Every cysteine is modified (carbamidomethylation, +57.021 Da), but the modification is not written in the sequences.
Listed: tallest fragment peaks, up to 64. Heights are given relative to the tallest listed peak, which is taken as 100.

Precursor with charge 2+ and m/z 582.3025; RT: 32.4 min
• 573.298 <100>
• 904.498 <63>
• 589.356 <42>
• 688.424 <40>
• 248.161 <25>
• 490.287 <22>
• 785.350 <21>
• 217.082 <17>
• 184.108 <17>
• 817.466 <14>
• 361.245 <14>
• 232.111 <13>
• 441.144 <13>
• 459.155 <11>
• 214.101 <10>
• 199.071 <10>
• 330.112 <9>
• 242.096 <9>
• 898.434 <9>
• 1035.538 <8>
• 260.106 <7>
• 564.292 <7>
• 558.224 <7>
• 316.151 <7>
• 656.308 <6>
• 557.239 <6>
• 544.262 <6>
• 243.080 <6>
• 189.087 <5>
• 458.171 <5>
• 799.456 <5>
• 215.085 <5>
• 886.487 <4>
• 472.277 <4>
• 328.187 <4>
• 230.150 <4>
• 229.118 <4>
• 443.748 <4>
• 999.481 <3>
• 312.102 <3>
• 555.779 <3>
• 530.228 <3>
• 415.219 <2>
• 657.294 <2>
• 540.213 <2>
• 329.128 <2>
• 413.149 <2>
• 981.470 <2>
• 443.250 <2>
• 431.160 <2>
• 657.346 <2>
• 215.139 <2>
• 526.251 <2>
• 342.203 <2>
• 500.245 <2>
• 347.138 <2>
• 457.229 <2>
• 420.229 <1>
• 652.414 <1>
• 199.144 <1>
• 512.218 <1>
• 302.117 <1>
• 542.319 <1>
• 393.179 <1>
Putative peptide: QMSEVVEITK (confident)
PTMs: none
Theoretical neutral mass: 1162.5904 Da
Bond coverage: 8 of 9
Protein match: ATP synthase subunit 4 (CTHT_0003360, G0RZL3)
Neutral mass: 1162.590 Da
Peaks accounted for: 248.16: y2; 361.25: y3; 490.29: y4; 589.36: y5; 688.42: y6; 817.47: y7; 904.50: y8; 1035.54: y9; 260.11: b2; 347.14: b3; 230.15: y2-H2O; 472.28: y4-H2O; 799.46: y7-H2O; 886.49: y8-H2O; 443.75: y8-H2O++; 242.10: b2-H2O; 243.08: b2-NH3; 329.13: b3-H2O; 330.11: b3-NH3; 458.17: b4-H2O; 459.16: b4-NH3; 557.24: b5-H2O; 558.22: b5-NH3; 656.31: b6-H2O; 657.29: b6-NH3; 785.35: b7-H2O; 898.43: b8-H2O; 999.48: b9-H2O; 232.11: a2; 573.30: parent-H2O++; 189.09: internal-SE-CO; 199.07: internal-SE-H2O; 199.14: internal-VV; 215.14: internal-IT; 217.08: internal-SE; 229.12: internal-EV; 316.15: internal-SEV; 328.19: internal-EVV; 342.20: internal-VEI; 415.22: internal-SEVV; 443.25: internal-VEIT; 457.23: internal-EVVE

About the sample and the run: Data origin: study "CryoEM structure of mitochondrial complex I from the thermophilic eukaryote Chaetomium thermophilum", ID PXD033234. Organism(s): Thermochaetoides thermophila. The sample: material: purified mitochondrial complex I. Proteolysis: trypsin. Precursors were fragmented using HCD; instrument: Orbitrap Fusion Lumos.